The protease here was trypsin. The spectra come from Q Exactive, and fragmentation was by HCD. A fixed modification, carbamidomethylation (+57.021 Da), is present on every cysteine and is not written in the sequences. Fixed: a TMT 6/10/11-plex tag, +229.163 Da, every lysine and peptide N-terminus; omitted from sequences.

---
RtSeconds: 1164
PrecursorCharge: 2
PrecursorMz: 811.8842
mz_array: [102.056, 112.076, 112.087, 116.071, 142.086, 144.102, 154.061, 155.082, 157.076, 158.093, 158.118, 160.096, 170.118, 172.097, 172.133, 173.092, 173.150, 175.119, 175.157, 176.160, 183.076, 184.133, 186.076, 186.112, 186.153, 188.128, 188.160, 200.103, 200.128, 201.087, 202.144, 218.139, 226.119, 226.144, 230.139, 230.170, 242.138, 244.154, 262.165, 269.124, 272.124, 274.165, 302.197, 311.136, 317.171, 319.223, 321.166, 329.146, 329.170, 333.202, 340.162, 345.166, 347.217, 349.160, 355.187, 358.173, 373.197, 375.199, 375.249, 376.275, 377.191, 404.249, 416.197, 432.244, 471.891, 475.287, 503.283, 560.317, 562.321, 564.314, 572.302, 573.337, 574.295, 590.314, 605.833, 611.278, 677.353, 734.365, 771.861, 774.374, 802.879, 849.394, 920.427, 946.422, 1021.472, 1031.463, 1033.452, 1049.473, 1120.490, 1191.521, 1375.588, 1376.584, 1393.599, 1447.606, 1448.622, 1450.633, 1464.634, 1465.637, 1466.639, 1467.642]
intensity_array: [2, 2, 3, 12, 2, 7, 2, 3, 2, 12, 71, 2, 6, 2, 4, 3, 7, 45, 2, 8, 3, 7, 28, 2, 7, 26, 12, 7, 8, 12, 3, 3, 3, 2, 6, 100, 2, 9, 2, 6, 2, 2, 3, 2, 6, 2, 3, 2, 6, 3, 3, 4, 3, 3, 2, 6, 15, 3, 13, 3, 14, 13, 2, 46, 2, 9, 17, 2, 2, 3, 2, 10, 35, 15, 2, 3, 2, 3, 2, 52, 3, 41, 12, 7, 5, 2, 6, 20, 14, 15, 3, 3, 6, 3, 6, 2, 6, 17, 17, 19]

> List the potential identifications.
W(ox)ASSGDAEAQAER [highly likely, 90%]

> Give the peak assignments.
102.056: imm. E | 112.087: imm. R-NH3 | 158.093: y1-NH3+ | 175.119: y1+ | 230.170: cleaved tag | 272.124: internal AEA | 311.136: internal EAQ-H2O | 329.146: internal EAQ | 358.173: y3-NH3+ | 375.199: y3+ | 404.249: a1+ | 432.244: b1+ | 475.287: a2+ | 503.283: b2+ | 562.321: a3+ | 572.302: b3-H2O+ | 574.295: y5+ | 590.314: b3+ | 734.365: b5+ | 774.374: y7+ | 802.879: precursor-H2O++ | 849.394: b6+ | 920.427: b7+ | 946.422: y9+ | 1021.472: a8+ | 1031.463: b8-H2O+ | 1033.452: y10+ | 1049.473: b8+ | 1191.521: y12+

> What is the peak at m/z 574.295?
m/z 574.295 is due to y5+, that is, the last 5 residues (AQAER), charge 1+.

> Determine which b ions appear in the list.
b1, b2, b3, b5, b6, b7 and b8.

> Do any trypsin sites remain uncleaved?
None were missed.

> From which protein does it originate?
Kelch-like protein 40 (Klhl40, Q9D783), residues 201 to 213.